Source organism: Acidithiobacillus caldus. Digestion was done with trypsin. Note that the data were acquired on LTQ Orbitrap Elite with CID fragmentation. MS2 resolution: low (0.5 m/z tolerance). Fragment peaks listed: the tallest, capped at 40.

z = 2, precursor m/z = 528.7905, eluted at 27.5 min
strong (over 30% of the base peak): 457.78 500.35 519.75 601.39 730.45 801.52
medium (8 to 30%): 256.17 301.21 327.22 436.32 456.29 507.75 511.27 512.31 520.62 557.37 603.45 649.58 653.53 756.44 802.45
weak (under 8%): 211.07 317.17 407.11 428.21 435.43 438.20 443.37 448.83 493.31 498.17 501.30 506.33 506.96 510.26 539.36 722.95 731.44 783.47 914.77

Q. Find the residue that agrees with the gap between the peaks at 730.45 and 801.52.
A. Spacing 71.07 -> alanine (A), residue mass 71.04.

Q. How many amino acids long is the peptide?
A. The peptide has 12 residues.

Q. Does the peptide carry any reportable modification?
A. Modifications to report: none.

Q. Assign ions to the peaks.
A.
* 256.17 = b3
* 301.21 = y3
* 327.22 = b4
* 428.21 = a5
* 438.20 = b5-H2O
* 443.37 = y5
* 448.83 = y10-H2O++
* 456.29 = b5
* 457.78 = y10++
* 493.31 = y11++
* 500.35 = y6
* 501.30 = y6 isotope
* 519.75 = precursor-H2O++
* 539.36 = b6-H2O
* 557.37 = b6
* 601.39 = y7
* 730.45 = y8
* 731.44 = y8 isotope
* 756.44 = b9
* 783.47 = y9-H2O
* 801.52 = y9
* 802.45 = y9 isotope

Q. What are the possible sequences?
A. AAIAETGAAGPK
How sure: near certain, 99%

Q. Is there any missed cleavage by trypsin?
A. No, none.